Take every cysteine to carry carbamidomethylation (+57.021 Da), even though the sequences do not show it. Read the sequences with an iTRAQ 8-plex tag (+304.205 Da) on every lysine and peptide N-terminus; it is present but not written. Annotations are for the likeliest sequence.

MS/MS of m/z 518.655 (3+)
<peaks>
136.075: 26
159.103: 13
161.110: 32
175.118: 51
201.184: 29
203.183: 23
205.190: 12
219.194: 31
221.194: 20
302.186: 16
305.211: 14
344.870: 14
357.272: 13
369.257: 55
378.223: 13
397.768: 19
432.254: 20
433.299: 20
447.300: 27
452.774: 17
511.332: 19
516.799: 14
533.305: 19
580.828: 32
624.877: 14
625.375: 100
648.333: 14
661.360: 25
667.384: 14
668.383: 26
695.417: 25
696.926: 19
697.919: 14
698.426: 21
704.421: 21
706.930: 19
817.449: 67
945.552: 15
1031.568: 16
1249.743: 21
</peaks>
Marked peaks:
175.118: y(1)
533.305: y(5)
661.360: y(6)
817.449: y(8)
369.257: b(1)^2
397.768: b(2)^2
447.300: b(3)^2
511.332: b(4)^2
624.877: b(7)-18^2
625.375: b(7)-17^2
305.211: intact tag
Peptide call: KGVQASSLR, 0.99
Modified residues: only the fixed ones
Calculated mass: 1552.9510 Da
Share of listed intensity explained: 42%
Cleavages seen: 5 of 8
Neutral mass: 1552.943 Da

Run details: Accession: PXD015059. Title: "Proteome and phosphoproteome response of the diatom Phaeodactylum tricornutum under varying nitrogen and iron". Sampled organism(s): Phaeodactylum tricornutum. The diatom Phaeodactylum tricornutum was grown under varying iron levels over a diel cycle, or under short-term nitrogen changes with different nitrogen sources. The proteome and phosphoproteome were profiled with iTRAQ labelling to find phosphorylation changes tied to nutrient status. The proteins had been digested by trypsin. The mass spectrometer used for acquisition was LTQ Orbitrap Velos.